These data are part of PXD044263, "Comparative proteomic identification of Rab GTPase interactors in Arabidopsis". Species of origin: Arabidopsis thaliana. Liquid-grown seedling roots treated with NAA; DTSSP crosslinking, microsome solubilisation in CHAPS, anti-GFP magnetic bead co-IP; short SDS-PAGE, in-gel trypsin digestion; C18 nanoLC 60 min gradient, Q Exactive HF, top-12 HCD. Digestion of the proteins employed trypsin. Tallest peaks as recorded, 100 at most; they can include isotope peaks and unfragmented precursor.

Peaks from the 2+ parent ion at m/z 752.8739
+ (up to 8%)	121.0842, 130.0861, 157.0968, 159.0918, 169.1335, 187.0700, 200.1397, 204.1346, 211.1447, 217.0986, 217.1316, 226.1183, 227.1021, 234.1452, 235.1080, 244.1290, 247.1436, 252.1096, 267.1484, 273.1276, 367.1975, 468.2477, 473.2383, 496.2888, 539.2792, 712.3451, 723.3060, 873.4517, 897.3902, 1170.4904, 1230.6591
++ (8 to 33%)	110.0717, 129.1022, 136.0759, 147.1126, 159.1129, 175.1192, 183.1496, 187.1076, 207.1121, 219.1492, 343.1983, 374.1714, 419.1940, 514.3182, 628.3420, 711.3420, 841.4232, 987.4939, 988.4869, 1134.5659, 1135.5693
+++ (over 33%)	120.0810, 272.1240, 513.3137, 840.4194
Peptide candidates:
1. VGDVFFPDDPLQR (near certain)
Chemical formula: C69H101N17O21 | Calculated monoisotopic mass: 1503.7358 Da | Precursor error: -1.7 ppm | Bond coverage: 8 of 12 | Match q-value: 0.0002 | Precursor neutral mass: 1503.733 Da
Ions assigned: y4 513.3137; imm. F 120.0810; b3 272.1240; y7 840.4194; a2 129.1022; y1 175.1192; y4 isotope 514.3182; y8 987.4939; y5 628.3420; y9 1134.5659; y7 isotope 841.4232; internal GDVF 419.1940; internal PL-CO 183.1496; internal VF-CO 219.1492; y9 isotope 1135.5693; y4-NH3 496.2888; internal VF 247.1436; internal PL 211.1447; b3 isotope 273.1276; b2 157.0968; a3 244.1290; imm. F isotope 121.0842
Probably mixed in: FSVSGEGEGDATYGK, charge 2, m/z 752.33; its peaks: y1 147.1126; y2 204.1346; b2 235.1080; y3 367.1975; y4 468.2477; y5 539.2792; y9 897.3902; y12 1170.4904